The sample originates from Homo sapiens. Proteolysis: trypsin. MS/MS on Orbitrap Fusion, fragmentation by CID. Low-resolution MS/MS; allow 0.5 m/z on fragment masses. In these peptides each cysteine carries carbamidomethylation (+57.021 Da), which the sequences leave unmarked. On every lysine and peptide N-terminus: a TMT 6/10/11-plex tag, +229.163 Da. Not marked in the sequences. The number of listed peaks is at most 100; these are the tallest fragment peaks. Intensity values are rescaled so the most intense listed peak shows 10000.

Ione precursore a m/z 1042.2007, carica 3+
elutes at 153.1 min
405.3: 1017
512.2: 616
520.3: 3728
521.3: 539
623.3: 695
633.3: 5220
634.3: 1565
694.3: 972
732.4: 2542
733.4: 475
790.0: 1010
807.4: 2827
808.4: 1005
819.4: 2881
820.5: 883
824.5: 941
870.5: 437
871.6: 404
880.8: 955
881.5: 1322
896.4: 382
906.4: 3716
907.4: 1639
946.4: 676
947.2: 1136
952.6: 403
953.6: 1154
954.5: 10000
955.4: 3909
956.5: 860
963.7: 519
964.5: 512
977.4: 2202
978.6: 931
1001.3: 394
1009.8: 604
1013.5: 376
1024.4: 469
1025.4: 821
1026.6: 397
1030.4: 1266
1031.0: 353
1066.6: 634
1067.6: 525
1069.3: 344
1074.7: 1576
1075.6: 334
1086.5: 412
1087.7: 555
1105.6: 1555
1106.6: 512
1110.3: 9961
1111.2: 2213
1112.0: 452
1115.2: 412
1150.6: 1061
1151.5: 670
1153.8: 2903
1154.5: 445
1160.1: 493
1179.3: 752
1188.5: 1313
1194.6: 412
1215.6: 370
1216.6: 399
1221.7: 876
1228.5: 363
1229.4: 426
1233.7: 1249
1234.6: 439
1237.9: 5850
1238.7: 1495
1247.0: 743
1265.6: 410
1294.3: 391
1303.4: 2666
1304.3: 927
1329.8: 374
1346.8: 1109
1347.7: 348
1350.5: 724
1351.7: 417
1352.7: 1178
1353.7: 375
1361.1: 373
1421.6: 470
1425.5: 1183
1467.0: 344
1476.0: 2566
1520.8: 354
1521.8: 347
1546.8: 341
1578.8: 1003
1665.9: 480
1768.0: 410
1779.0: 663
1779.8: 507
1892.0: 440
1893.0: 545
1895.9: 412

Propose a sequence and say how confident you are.
DYDALFPVAEDISLLQQASSVLDETR - 0.99

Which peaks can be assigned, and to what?
y3: 405.3
y4: 520.3
y4 13C: 521.3
b3: 623.3
y5: 633.3
y5 13C: 634.3
b4: 694.3
y6: 732.4
y6 13C: 733.4
b12++: 790.0
b5: 807.4
b5 13C: 808.4
y7: 819.4
y7 13C: 820.5
b13-H2O++: 824.5
y8: 906.4
y8 13C: 907.4
y17++: 952.6
b6: 954.5
b6 13C: 955.4
y9: 977.4
y9 13C: 978.6
b17++: 1074.7
y10: 1105.6
y10 13C: 1106.6
b18++: 1110.3
b8 or y21-H2O++: 1150.6
b19++: 1153.8
y11-H2O: 1215.6
b9: 1221.7
y11: 1233.7
y11 13C: 1234.6
b21-H2O++: 1237.9
b22-H2O++: 1294.3
b22++: 1303.4
y12: 1346.8
y12 13C: 1347.7
b23-H2O++: 1351.7
b24++: 1425.5
b25++: 1476.0
y14: 1546.8
b12: 1578.8
b13: 1665.9
b14: 1779.0
b14 13C: 1779.8
b15: 1892.0
b15 13C: 1893.0

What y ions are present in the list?
y3, y4, y5, y6, y7, y8, y9, y10, y11, y12, y14 and y17.